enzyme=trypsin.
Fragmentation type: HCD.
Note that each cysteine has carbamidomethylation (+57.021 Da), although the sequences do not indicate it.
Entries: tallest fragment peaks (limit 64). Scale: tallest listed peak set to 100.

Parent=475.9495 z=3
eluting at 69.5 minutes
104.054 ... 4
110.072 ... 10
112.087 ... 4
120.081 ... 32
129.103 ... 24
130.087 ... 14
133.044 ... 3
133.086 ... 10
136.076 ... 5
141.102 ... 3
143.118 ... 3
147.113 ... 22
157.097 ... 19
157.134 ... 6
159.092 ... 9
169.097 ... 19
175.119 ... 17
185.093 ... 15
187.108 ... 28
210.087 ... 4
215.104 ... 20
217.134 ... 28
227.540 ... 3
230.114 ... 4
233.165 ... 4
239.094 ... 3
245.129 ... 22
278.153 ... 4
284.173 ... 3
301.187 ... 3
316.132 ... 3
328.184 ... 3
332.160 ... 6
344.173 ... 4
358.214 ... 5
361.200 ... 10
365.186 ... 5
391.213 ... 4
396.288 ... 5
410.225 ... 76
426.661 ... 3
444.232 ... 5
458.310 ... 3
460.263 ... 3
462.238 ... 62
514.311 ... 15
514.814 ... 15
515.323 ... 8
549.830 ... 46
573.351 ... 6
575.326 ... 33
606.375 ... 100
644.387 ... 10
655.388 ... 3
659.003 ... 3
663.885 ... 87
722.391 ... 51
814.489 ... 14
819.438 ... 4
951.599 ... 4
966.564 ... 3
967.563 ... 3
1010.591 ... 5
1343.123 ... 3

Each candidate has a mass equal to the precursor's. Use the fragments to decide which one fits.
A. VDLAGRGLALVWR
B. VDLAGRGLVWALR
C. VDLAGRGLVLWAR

A fits best. Matched b and y ions stand at 13 for A, 9 for B and 9 for C.

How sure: 0.99
Fragment assignments:
606.375	y11^2
663.885	y12^2
549.830	y10^2
187.108	a2
215.104	b2
175.119	y1
514.814	y9^2 iso1
514.311	y9^2
814.489	y7
644.387	y5
361.200	y2
159.092	imm W
573.351	y4
1010.591	y9-17
344.173	y2-17
112.087	imm R-17
967.563	b10 iso1
460.263	y3
328.184	b3
966.564	b10